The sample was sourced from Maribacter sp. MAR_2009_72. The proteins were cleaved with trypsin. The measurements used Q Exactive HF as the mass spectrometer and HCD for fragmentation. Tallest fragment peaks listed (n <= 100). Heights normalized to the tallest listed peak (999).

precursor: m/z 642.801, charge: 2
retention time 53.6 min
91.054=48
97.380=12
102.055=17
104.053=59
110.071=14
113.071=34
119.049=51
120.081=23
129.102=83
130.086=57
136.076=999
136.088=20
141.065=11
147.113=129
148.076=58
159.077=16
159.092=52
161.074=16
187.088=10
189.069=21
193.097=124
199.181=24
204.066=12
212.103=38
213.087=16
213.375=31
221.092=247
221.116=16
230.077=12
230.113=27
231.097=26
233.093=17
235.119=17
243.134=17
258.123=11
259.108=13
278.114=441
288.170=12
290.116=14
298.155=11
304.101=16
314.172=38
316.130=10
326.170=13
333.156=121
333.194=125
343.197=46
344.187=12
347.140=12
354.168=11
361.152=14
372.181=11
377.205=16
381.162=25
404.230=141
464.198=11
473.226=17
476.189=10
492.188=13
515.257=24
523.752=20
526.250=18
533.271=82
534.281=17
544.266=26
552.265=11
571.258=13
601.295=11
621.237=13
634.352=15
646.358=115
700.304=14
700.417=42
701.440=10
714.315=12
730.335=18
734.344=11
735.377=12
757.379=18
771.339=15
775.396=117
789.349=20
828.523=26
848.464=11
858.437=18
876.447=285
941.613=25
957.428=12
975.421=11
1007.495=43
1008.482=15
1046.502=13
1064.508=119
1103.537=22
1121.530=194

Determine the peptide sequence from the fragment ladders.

The neutral mass is 1283.587 Da for the 2+ precursor at m/z 642.801.

Start at 19.018 (water plus a proton) and follow the y series from the C-terminus:
y1 147.113: +128.095 = K
y2 333.194: +186.081 = W
y3 404.230: +71.036 = A
y4 533.271: +129.041 = E
y5 646.358: +113.087 = L/I
y6 775.396: +129.038 = E
y7 876.447: +101.051 = T
y8 1007.495: +131.048 = M
y9 1064.508: +57.013 = G
y10 1121.530: +57.022 = G
Between the last y ion and the whole peptide (MH+): 163.06 = Y

b series | from N-terminus | start H+ (1.007):
b2 221.092: +220.085 = a gap that could be G + Y
b3 278.114: +57.022 = G

The matching peptide is YGGMTELEAWK; 1283.586 Da is its calculated mass. Note that the steps do not separate L from I.

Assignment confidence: 99%
Annotated peaks:
imm. E: 102.055
imm. M: 104.053
y1-H2O: 129.102
y1-NH3: 130.086
imm. Y: 136.076
y1: 147.113
imm. W: 159.092
int. GM-CO: 161.074
int. GM: 189.069
a2: 193.097
int. TE-H2O: 213.087
b2: 221.092
int. TE: 231.097
int. MT: 233.093
int. EL: 243.134
int. AW: 258.123
b3: 278.114
int. GMT: 290.116
int. LEA: 314.172
y2: 333.194
int. GGMT: 347.140
y3: 404.230
int. TELE: 473.226
b5-H2O: 492.188
y4-H2O: 515.257
y9-H2O^2+: 523.752
y4: 533.271
y10-H2O^2+: 552.265
b6-H2O: 621.237
y5: 646.358
y6: 775.396
y7-H2O: 858.437
y7: 876.447
y8: 1007.495
y9-H2O: 1046.502
y9: 1064.508
y10: 1121.530